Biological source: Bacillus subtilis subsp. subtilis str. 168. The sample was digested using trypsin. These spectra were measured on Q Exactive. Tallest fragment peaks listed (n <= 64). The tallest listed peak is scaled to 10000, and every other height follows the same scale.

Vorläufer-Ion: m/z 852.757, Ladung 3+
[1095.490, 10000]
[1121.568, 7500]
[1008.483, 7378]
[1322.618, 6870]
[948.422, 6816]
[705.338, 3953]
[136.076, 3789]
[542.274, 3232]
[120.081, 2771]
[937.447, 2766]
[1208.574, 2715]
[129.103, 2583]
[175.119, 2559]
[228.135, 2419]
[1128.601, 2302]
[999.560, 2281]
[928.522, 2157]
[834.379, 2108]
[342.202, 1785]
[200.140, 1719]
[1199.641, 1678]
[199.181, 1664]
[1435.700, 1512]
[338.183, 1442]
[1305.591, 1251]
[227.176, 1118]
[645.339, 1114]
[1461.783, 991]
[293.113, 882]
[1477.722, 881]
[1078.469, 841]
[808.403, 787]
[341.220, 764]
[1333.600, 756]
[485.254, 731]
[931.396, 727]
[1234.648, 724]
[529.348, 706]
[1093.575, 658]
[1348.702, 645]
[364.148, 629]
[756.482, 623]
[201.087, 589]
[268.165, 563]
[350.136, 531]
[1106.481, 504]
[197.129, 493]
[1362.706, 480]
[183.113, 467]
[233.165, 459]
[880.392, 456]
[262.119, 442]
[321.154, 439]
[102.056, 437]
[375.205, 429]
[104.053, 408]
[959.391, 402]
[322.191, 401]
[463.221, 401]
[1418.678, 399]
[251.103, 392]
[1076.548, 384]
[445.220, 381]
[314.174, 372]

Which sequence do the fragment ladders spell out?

The neutral mass of the precursor (m/z 852.757, 3+) is 2555.249 Da.

y ladder as read from the C-terminus, with water plus a proton (19.018) as the base:
y1 175.119: +156.101 = R
y2 338.183: +163.064 = Y
y3 485.254: +147.071 = F
y4 542.274: +57.020 = G
y5 705.338: +163.064 = Y
y6 834.379: +129.041 = E
y7 948.422: +114.043 = N
y8 1095.490: +147.068 = F
y9 1208.574: +113.084 = L/I
y10 1322.618: +114.044 = N
y11 1435.700: +113.082 = L/I
Spacing between the final y ion and MH+: 1120.56 = an open gap

b series (read from the N-terminus; start 1.007, a proton):
b ion 445.220: +444.213 = an open gap
b ion 645.339: +200.119 = a gap that could be L/I + S, or T + V
b ion 808.403: +163.064 = Y
b ion 937.447: +129.044 = E
b ion 1008.483: +71.036 = A
b ion 1121.568: +113.085 = L/I
b ion 1234.648: +113.080 = L/I
b ion 1348.702: +114.054 = N
b ion 1461.783: +113.081 = L/I

Putting the steps together: [444.213 Da][200.119 Da]YEALLNLFNEYGFYR. This is not a full sequence. L stands for leucine or isoleucine, which have the same mass.

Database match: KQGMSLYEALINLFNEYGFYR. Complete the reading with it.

KQGM accounts for the 444.213 gap (calc. 444.215).
SL accounts for the 200.119 gap (calc. 200.116).
Total: 2555.252 Da calculated, 2555.249 Da from the precursor.

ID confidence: 99%
Identified fragments: 102.056: E immonium, 104.053: M immonium, 120.081: b2-H2O++, 136.076: Y immonium, 175.119: y1, 199.181: LI-CO internal, 200.140: IN-CO internal, 201.087: EA internal, 227.176: LI internal, 228.135: IN internal, 262.119: FN internal, 293.113: YE internal, 314.174: EAL internal, 321.154: y2-NH3, 338.183: y2, 341.220: LIN internal, 350.136: EYG internal, 364.148: YEA internal, 375.205: NLF internal, 445.220: b4, 485.254: y3, 542.274: y4, 645.339: b6, 705.338: y5, 808.403: b7, 834.379: y6, 931.396: y7-NH3, 937.447: b8, 948.422: y7, 1008.483: b9, 1078.469: y8-NH3, 1093.575: a10, 1095.490: y8, 1121.568: b10, 1208.574: y9, 1234.648: b11, 1305.591: y10-NH3, 1322.618: y10, 1348.702: b12, 1418.678: y11-NH3, 1435.700: y11, 1461.783: b13